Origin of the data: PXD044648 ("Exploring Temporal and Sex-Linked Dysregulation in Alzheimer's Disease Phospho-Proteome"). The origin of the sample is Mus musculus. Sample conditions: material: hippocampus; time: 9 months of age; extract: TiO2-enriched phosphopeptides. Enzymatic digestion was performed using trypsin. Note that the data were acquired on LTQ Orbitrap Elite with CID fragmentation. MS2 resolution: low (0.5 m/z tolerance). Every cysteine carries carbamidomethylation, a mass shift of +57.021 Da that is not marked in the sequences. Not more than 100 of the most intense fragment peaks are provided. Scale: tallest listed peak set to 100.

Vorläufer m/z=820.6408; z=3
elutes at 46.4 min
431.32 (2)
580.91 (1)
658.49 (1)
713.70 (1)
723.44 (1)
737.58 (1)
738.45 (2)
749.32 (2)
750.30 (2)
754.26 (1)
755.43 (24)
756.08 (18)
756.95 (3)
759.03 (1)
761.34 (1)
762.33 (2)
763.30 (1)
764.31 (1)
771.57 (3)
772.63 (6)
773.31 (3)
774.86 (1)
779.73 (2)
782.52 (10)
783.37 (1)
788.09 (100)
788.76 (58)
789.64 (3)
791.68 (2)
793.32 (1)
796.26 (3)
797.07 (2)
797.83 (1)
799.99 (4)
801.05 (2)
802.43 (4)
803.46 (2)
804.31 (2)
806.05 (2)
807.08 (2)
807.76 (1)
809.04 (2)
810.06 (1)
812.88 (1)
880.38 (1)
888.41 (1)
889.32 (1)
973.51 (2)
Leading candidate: RIACEEEFS(+79.97)DS(+79.97)DEEGEGGRK (fairly confident, 90%)
Modified residues: phosphorylation on S9 and phosphorylation on S11
Molecular formula: C91H144N28O46P2S
Share of listed intensity explained: 36%
Source protein: Histone deacetylase 1 (Hdac1, O09106)
Protein positions: 413-432
Species: Mus musculus
Neutral mass: 2458.901 Da
Residues whose order the peaks leave open: R1-K20
Assignments: precursor-H3PO4+++ at 788.09, y14-H3PO4++ at 802.43